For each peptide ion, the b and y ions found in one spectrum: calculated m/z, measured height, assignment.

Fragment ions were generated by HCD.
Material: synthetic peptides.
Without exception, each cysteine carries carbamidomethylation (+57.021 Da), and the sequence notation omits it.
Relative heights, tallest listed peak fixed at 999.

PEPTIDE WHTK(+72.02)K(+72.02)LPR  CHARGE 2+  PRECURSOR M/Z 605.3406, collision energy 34
886.536 / 999 "y6"
324.146 / 584 "b2"
512.301 / 427 "y7^2+"
785.488 / 243 "y5"
272.172 / 175 "y2"
175.119 / 123 "y1"
585.372 / 108 "y4"
1023.595 / 91 "y7"
385.256 / 56 "y3"
425.193 / 42 "b3"
938.509 / 25 "b6"
625.309 / 19 "b4"
443.771 / 14 "y6^2+"

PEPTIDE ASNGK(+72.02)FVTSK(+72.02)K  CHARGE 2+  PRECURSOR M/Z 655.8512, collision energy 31
781.445 / 999 "y6"
535.309 / 767 "y4"
634.377 / 453 "y5"
434.261 / 385 "y3"
159.076 / 267 "b2"
1038.583 / 264 "y8"
347.229 / 253 "y2"
147.113 / 181 "y1"
981.562 / 181 "y7"
1152.626 / 104 "y9"
330.141 / 91 "b4"
491.284 / 66 "y7^2+"
530.257 / 44 "b5"
273.119 / 30 "b3"
620.333 / 26 "y10^2+"
1239.658 / 25 "y10"
576.817 / 18 "y9^2+"
582.798 / 17 "b10^2+"
677.325 / 15 "b6"
519.795 / 12 "y8^2+"
1164.589 / 6 "b10"
964.473 / 5 "b9"
339.166 / 5 "b6^2+"

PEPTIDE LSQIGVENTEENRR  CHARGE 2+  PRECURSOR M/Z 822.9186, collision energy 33
175.119 / 999 "y1"
329.182 / 989 "b3"
1203.571 / 664 "y10"
766.377 / 566 "y13^2+"
658.831 / 547 "y11^2+"
1047.481 / 452 "y8"
459.723 / 450 "y7^2+"
445.263 / 417 "y3"
574.306 / 414 "y4"
722.861 / 412 "y12^2+"
918.439 / 350 "y7"
602.289 / 346 "y10^2+"
1470.718 / 306 "b13"
804.396 / 202 "y6"
1316.655 / 191 "y11"
201.123 / 168 "b2"
442.266 / 136 "b4"
573.779 / 130 "y9^2+"
598.356 / 120 "b6"
499.287 / 117 "b5"
703.348 / 111 "y5"
1146.550 / 108 "y9"
331.220 / 90 "y2"
524.244 / 85 "y8^2+"
1200.574 / 61 "b11"